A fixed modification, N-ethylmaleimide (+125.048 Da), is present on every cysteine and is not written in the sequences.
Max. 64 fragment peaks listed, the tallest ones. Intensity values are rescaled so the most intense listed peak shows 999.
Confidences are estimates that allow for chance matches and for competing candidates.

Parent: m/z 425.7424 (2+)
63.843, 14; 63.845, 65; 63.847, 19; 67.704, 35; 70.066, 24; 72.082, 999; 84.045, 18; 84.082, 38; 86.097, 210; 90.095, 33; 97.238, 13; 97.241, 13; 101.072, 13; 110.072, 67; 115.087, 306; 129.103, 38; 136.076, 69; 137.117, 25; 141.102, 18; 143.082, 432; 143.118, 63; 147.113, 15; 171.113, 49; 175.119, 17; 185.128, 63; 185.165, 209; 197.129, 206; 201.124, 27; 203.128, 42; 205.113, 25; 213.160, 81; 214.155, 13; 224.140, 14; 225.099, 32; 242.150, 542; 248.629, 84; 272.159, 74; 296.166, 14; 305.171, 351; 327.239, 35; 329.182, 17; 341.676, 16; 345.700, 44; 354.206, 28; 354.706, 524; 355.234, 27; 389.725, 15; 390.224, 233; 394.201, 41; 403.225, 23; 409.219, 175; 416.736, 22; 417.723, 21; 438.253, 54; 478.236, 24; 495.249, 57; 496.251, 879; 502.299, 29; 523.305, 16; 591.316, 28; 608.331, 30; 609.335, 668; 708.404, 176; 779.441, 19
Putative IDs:
* AAVISHSR[Label:13C(6)15N(4)] - secure, 99%
Elemental formula: C29[13C]6H61N9[15N]4O11
Mass error: +0.7 ppm
Matched intensity: 85%
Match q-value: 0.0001
Protein: long-chain-fatty-acid--CoA ligase (Fatp1, E1JHE4)
Measured neutral mass: 849.470 Da
Order taken from the database: none
Peak assignments: 72.082 [imm(V)], 86.097 [imm(L/I)], 110.072 [imm(H)], 115.087 [a2], 143.082 [b2], 143.118 [int. AV-CO], 171.113 [int. AV], 185.128 [y1], 185.165 [int. VI-CO], 201.124 [int. IS], 213.160 [int. VI], 214.155 [a3], 224.140 [b3-H2O], 225.099 [int. SH], 242.150 [b3], 248.629 [y4^2], 272.159 [y2], 296.166 [y5-H2O^2], 305.171 [y5^2], 327.239 [a4], 345.700 [y6-H2O^2], 354.706 [y6^2], 355.234 [b4], 390.224 [y7^2], 409.219 [y3], 416.736 [prec-H2O^2], 478.236 [y4-H2O], 496.251 [y4], 609.335 [y5], 708.404 [y6], 779.441 [y7]

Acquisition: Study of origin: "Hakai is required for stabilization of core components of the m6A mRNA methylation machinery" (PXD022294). Species: Drosophila melanogaster. Sample details: strain: S2R+; material: cells; silac mix: Hakai knockdown (heavy) vs lacZ control knockdown (light), forward. The peptides come from proteins digested with trypsin. Fragmentation was carried out by HCD, with Q Exactive Plus as the instrument.